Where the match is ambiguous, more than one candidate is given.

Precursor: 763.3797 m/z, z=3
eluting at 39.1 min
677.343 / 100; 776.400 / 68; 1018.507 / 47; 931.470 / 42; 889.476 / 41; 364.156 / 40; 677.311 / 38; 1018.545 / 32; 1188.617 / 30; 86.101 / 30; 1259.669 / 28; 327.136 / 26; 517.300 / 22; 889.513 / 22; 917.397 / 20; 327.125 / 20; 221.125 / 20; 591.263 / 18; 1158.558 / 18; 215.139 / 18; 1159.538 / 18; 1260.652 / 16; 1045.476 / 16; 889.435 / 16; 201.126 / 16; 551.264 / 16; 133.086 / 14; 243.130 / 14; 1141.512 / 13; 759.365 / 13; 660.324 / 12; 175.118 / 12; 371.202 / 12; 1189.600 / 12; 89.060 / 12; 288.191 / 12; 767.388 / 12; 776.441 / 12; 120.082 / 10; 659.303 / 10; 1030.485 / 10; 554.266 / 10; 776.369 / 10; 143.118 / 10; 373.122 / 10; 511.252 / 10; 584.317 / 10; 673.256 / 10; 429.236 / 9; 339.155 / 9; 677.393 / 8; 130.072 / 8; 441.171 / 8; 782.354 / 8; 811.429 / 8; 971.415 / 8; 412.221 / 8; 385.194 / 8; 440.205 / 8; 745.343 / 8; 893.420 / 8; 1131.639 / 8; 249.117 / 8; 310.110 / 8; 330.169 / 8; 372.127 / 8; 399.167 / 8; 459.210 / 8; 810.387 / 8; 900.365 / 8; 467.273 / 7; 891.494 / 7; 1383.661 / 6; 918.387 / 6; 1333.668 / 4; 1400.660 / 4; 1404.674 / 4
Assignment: TFDLNPNNIAGLELVC[+57.0215]QTLR
Reliability: fairly high
Mods: carbamidomethylation on C16
Molecular formula: C99H162N28O32S
Theoretical neutral mass: 2287.1631 Da
Explained intensity: 37%
Bond coverage: 11 of 19
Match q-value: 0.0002
Source protein: 1-deoxy-D-xylulose-5-phosphate synthase (dxs, A0A7G1HQS4)
Location: 7-26
Species: Helicobacter pylori
Neutral mass: 2287.117 Da
Order not fixed by the main ion series: T1-D3, L4-N5, P6-I9, Q17-L19
Labelled peaks: 175.118 = y1, 517.300 = y4, 677.343 = y5, 776.400 = y6, 889.476 = y7, 1018.545 = y8, 1131.639 = y9, 1188.617 = y10, 1259.669 = y11, 364.156 = b3, 591.263 = b5, 660.324 = y5-NH3, 330.169 = y5-H2O^2+, 759.365 = y6-NH3, 221.125 = a2, 120.082 = imm. F

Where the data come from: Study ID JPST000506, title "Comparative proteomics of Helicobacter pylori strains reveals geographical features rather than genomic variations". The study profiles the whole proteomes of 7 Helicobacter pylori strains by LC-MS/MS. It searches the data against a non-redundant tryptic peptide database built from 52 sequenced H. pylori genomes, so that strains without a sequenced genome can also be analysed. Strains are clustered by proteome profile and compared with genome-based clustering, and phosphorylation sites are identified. Experimental condition: organism: Helicobacter pylori. The protease used was trypsin.